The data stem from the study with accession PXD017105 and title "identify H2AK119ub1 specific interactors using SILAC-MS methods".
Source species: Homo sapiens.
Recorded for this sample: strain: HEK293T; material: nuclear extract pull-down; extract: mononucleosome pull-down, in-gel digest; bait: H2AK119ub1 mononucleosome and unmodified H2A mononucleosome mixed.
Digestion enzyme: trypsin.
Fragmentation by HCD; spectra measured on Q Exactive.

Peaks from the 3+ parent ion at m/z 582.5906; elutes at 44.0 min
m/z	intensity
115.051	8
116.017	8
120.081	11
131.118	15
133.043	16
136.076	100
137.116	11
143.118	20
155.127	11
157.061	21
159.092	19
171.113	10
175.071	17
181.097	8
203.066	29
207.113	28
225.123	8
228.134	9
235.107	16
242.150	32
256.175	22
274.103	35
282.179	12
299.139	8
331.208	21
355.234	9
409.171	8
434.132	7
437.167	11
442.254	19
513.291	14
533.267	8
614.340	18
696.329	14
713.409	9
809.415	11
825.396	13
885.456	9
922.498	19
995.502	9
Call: SDAYYC[Carbamidomethyl]TGDVTAWTK[Label:13C(6)15N(2)]
Certainty: firm, 99%
Formula: C70[13C]6H108N16[15N]2O27S
Monoisotopic mass: 1744.7494 Da
Mass error: +0.3 ppm
Cleavages seen: 10 of 14
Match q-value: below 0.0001
Source protein: Poly [ADP-ribose] polymerase 1 (PARP1, P09874)
Taxon: Homo sapiens
Observed mass: 1744.750 Da
Order taken from the database: S1-D2, Y5-T7, G8-D9
Peak assignments: [(136.08, "imm. Y"), (274.10, "b3"), (203.07, "b2"), (207.11, "internal-AY-CO"), (256.18, "y2"), (159.09, "imm. W"), (442.25, "y3"), (614.34, "y5"), (175.07, "a2"), (235.11, "internal-AY"), (133.04, "imm. C(cam)"), (513.29, "y4"), (137.12, "y1-H2O"), (155.13, "y1"), (437.17, "b4"), (713.41, "y6"), (885.46, "y8"), (409.17, "a4"), (434.13, "internal-C[Carbamidomethyl]TGD")]